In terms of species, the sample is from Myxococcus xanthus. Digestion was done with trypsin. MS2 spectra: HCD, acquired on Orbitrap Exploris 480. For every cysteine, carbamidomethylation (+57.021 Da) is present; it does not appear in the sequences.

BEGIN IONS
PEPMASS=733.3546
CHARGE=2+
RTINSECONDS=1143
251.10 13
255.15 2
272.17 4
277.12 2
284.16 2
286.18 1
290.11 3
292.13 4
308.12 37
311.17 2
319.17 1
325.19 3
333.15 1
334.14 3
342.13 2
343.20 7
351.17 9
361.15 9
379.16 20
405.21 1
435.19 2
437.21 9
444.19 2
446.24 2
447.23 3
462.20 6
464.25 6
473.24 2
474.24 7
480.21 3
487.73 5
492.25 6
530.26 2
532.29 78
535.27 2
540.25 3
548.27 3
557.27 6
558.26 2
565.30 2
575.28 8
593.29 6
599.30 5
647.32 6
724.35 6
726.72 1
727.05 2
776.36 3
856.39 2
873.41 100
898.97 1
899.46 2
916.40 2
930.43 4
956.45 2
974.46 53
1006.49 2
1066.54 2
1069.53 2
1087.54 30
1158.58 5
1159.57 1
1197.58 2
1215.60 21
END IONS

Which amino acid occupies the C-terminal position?
It is arginine (R).

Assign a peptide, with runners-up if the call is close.
#1 SYGALTPEDPYPR (99%)

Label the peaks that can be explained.
b2: 251.10
y2-17: 255.15
y2: 272.17
int(ALT): 286.18
b3-18: 290.11
int(YGA): 292.13
b3: 308.12
int(PED): 342.13
int(GALT): 343.20
a4: 351.17
b4-18: 361.15
b4: 379.16
int(YGAL): 405.21
y7(2+): 437.21
a5: 464.25
b5-18: 474.24
y8(2+): 487.73
b5: 492.25
y4: 532.29
y9-18(2+): 535.27
a6: 565.30
b6-18: 575.28
b6: 593.29
y11-18(2+): 599.30
y5: 647.32
parent-18(2+): 724.35
y6: 776.36
y7-17: 856.39
y7: 873.41
b9-18: 916.40
y8-18: 956.45
y8: 974.46
y9-18: 1069.53
y9: 1087.54
y10: 1158.58
y11-18: 1197.58
y11: 1215.60

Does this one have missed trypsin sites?
Zero.

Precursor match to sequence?
From the calculated m/z, 733.3515, an error of +4.2 ppm follows.

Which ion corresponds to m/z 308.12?
m/z 308.12 represents b3, namely the first 3 residues (SYG), charge 1+.